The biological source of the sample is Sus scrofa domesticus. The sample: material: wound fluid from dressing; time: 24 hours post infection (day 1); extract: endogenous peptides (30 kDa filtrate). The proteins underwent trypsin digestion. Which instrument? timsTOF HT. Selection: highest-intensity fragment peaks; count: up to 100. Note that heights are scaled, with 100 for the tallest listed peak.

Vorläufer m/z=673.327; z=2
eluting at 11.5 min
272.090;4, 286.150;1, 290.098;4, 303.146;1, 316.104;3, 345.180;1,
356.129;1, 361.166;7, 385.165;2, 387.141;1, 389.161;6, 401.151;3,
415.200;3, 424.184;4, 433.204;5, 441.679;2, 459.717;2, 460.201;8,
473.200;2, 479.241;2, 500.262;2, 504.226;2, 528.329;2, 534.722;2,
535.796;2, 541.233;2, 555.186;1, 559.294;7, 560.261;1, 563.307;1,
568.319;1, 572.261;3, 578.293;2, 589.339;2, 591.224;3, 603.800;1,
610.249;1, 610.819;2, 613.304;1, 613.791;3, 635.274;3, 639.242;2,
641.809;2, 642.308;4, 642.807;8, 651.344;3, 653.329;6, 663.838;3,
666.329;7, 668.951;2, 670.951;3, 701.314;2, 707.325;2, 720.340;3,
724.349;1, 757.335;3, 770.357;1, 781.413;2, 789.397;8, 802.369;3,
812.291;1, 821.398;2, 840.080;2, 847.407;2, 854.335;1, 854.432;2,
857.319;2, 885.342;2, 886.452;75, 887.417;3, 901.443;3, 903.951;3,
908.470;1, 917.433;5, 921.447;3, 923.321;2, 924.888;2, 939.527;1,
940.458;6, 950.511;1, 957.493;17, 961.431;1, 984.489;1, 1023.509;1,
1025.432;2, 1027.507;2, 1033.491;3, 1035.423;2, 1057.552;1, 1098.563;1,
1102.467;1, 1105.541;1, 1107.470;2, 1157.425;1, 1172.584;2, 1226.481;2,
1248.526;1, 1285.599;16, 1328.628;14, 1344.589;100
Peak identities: 563.31 = y(5), 789.40 = y(7) +PE, 886.45 = y(8) +P, 957.49 = y(9) +A, 479.24 = y(9)++, 290.10 = b(3) +SSD, 389.16 = b(4) +V, 460.20 = b(5) +A, 940.46 = y(9)-NH3, 272.09 = b(3)-H2O
Likeliest peptide: SSDVAPPETDISK, 0.70
Measured neutral mass: 1344.639 Da